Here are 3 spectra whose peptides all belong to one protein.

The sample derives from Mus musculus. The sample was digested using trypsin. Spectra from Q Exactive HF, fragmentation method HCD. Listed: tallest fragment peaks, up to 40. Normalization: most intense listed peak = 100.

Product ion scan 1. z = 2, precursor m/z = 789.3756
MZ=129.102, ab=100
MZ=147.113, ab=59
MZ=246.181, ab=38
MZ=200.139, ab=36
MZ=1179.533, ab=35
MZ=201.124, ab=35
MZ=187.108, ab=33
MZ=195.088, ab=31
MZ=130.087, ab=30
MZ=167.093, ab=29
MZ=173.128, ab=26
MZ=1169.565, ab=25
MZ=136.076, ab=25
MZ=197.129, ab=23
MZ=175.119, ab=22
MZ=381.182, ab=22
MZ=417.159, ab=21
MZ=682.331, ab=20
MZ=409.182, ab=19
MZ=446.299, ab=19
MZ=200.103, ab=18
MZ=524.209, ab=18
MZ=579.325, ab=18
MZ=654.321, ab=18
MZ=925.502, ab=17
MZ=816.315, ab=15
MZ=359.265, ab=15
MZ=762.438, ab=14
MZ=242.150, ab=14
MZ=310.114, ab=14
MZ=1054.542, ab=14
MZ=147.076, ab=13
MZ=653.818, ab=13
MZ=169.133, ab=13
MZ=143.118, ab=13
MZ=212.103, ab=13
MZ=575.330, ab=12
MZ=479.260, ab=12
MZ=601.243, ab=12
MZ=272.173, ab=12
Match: DVGHDEYSTQSLVK
Reliability: 99%
Other candidates: none in contention
Peak identities: 129.102 is y1-H2O, 130.087 is y1-NH3, 136.076 is immonium Y, 147.113 is y1, 167.093 is int(GH-CO), 173.128 is int(SL-CO), 187.108 is a2, 195.088 is int(GH), 201.124 is int(SL), 246.181 is y2, 310.114 is int(GHD), 359.265 is y3, 409.182 is b4, 446.299 is y4, 524.209 is b5, 601.243 is b11-H2O²⁺, 653.818 is y11²⁺, 654.321 is y11²⁺ isotope, 682.331 is y12²⁺, 762.438 is y7, 816.315 is b7, 925.502 is y8, 1054.542 is y9, 1169.565 is y10

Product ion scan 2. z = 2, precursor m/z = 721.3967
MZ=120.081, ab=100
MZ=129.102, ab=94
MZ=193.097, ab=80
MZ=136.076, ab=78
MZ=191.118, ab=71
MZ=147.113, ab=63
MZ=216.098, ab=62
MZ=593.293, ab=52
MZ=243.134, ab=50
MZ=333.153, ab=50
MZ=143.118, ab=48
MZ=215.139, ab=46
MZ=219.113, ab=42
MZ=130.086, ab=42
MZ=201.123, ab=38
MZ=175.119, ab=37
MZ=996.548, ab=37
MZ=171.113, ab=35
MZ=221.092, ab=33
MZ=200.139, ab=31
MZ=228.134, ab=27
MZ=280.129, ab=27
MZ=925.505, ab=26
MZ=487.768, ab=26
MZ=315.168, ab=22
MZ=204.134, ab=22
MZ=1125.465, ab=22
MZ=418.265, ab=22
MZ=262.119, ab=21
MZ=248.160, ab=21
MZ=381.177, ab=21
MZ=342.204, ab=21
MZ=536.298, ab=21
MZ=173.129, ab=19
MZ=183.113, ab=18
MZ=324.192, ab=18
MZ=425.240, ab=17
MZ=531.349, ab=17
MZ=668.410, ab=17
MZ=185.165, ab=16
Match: AFNLAEQHLGLTK
Reliability: 99%
Other candidates: none in contention
Peak identities: 120.081 is immonium F, 129.102 is y1-H2O, 130.086 is y1-NH3, 147.113 is y1, 191.118 is a2, 219.113 is b2, 248.160 is y2, 333.153 is b3, 418.265 is y4, 531.349 is y5, 668.410 is y6, 925.505 is y8, 996.548 is y9

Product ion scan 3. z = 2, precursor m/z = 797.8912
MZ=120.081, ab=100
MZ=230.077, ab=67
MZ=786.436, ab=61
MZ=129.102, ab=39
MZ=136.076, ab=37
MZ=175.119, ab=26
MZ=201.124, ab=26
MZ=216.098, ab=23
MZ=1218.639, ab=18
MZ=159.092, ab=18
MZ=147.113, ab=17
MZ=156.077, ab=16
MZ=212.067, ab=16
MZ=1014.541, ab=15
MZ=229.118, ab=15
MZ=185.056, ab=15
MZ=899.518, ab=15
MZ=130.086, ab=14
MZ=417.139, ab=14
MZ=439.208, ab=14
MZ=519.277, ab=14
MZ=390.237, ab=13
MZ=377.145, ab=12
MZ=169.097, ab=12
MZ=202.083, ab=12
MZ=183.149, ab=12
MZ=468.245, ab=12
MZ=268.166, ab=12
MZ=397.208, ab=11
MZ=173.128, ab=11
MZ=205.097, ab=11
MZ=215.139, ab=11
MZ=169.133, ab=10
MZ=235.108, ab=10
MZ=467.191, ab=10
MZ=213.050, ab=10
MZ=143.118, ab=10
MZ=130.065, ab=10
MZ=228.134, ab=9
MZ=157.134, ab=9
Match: DNFGFDLPAVEAATK
Reliability: 99%
Other candidates: none in contention
Peak identities: 120.081 is immonium F, 129.102 is y1-H2O, 130.086 is y1-NH3, 147.113 is y1, 169.097 is int(PA), 201.124 is int(DL-CO), 202.083 is a2, 205.097 is int(FG), 212.067 is b2-H2O, 213.050 is b2-NH3, 229.118 is int(DL), 230.077 is b2, 268.166 is int(PAV), 377.145 is b3, 390.237 is y4, 397.208 is int(DLPA), 417.139 is b4-NH3, 467.191 is int(FGFD), 468.245 is int(PAVEA), 519.277 is y5, 786.436 is y8, 899.518 is y9, 1014.541 is y10, 1218.639 is y12

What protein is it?
Spectrin beta chain, non-erythrocytic 1 (Sptbn1, Q62261).